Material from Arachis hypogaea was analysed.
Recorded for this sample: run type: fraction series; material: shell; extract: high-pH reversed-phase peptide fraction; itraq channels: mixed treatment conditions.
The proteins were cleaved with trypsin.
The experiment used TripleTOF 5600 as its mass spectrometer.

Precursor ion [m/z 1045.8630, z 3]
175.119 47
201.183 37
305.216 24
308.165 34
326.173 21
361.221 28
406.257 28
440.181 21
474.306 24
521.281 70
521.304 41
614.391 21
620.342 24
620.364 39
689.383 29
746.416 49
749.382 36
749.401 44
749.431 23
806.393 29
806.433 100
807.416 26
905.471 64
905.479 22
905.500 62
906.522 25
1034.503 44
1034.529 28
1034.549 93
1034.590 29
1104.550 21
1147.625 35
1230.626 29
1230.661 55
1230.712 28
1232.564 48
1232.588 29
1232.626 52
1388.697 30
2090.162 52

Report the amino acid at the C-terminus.
Arginine, written R.

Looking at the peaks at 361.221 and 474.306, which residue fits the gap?
Here the gap is 113.085, a match for leucine or isoleucine (L/I) with its residue mass of 113.084.

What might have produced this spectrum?
1) [+304.2054]-TDVEGVEITVPSDTGVGANEDNSAISVR	99%

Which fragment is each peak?
175.119	y(1)
361.221	y(3)
474.306	y(4)
746.416	y(7)
1104.550	y(10)
1232.588	y(12)
1388.697	y(14)
406.257	b(1)
521.281	b(2)
620.364	b(3)
749.401	b(4)
806.433	b(5)
905.479	b(6)
1034.529	b(7)
1147.625	b(8)
1230.661	b(9)-H2O
305.216	tag ion

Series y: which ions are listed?
y1, y3, y4, y7, y10, y12 and y14.

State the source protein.
C2H2-type domain-containing protein (Ahy_B03g068745, A0A445AAQ1), residues 408 to 435.

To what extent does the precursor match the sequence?
Calculation gives m/z 1045.8580, hence an error of +4.8 ppm.

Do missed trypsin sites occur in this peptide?
No missed cleavages.